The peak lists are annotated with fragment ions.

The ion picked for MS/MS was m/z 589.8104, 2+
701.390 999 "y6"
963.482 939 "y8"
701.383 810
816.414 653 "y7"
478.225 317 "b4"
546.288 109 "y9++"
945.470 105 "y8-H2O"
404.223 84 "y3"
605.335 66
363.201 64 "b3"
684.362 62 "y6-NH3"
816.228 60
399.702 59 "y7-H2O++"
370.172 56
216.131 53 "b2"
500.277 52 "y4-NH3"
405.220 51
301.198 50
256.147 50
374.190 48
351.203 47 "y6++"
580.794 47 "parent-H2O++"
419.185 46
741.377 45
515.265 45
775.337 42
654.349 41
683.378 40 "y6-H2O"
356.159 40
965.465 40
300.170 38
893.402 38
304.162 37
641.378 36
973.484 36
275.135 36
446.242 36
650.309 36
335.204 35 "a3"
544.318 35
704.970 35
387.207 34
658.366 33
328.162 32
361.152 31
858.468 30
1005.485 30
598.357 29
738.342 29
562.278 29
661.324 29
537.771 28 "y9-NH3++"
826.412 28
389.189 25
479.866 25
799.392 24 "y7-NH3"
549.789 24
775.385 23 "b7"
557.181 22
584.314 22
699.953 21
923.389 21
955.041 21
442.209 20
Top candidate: SKFDPSLTQR 99%
Explained intensity: 61% | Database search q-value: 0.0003 | Observed mass: 1177.606 Da | Order not shown by the fragments: P5-L7, T8-R10

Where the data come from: Proteins were subjected to digestion with trypsin.